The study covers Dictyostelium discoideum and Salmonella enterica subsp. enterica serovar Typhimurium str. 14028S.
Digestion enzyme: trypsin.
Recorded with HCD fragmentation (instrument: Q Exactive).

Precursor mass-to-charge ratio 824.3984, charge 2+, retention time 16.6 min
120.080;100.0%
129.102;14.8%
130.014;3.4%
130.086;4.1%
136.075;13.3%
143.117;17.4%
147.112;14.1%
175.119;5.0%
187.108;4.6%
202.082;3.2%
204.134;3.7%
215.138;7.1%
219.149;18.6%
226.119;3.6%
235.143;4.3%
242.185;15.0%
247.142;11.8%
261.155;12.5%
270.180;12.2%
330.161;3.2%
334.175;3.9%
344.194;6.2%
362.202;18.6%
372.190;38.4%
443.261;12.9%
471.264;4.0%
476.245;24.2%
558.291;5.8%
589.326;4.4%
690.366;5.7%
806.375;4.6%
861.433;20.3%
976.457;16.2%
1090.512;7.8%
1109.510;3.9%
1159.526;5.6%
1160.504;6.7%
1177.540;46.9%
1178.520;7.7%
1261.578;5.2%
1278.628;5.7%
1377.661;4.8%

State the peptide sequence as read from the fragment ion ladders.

Neutral precursor mass: 1646.782 Da, from m/z 824.3984 at charge 2+.

y ions: C-terminus first, starting mass water plus a proton (19.018):
y1 147.112: +128.094 = K
y2 261.155: +114.043 = N
y3 362.202: +101.047 = T
y4 476.245: +114.043 = N
y5 589.326: +113.081 = L/I
y6 690.366: +101.040 = T
y8 861.433: +171.067 = a gap (could be G + N, in either order)
y9 976.457: +115.024 = D
y10 1090.512: +114.055 = N
y11 1177.540: +87.028 = S
From the last y ion up to MH+: 470.25 = a gap (residues unknown)

b series, N-terminal residue first, counted from a proton (1.007):
b? 372.190: +371.183 = a gap (residues unknown)
b? 471.264: +99.074 = V
b? 558.291: +87.027 = S

That gives (371.183 Da)VSND(171.067 Da)TLNTNK; these steps do not settle the rest. Each L may be isoleucine.

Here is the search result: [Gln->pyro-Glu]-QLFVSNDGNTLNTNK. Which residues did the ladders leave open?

371.183: [Gln->pyro-Glu]-QLF, 371.185 by calculation
171.067: GN, 171.064 by calculation
Total: 1646.790 Da calculated, 1646.782 Da from the precursor.

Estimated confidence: almost certain
Annotated peaks: 120.080 imm. F, 129.102 y1-18, 130.086 y1-17, 147.112 y1, 187.108 internal VS, 202.082 internal SN, 215.138 internal TL, 219.149 internal FV-28, 247.142 internal FV, 261.155 y2, 334.175 internal FVS, 344.194 a3, 362.202 y3, 372.190 b3, 443.261 a4, 471.264 b4, 476.245 y4, 558.291 b5, 589.326 y5, 690.366 y6, 861.433 y8, 976.457 y9, 1090.512 y10, 1159.526 y11-18, 1160.504 y11-17, 1177.540 y11